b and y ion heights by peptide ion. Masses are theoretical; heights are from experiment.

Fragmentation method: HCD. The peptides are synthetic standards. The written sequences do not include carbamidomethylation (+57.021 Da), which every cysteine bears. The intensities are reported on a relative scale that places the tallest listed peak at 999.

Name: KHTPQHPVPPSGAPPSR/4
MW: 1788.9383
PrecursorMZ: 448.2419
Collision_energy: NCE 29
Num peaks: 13
175.119 138 y1
228.632 748 y4 2+
341.523 45 b9 3+
359.204 552 y3
456.257 999 y4
463.254 367 b8 2+
511.780 131 b9 2+
584.315 120 y6
632.333 250 b12 2+
667.852 130 b13 2+
671.347 51 y7
729.379 67 b6
925.500 406 b8

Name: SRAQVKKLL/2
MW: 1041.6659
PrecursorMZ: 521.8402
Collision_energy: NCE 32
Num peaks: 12
132.102 40 y1
244.140 30 b2
245.186 118 y2
335.703 13 b6 2+
373.281 117 y3
399.751 498 b7 2+
443.236 75 b4
456.293 999 b8 2+
501.376 21 y4
542.305 190 b5
670.399 645 b6
798.494 269 b7

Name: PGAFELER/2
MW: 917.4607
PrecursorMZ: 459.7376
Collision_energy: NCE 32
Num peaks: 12
155.081 305 b2
175.119 173 y1
226.119 246 b3
304.162 31 y2
347.182 27 y5 2+
373.187 20 b4
417.246 102 y3
502.230 17 b5
546.288 169 y4
693.357 283 y5
764.394 310 y6
821.415 999 y7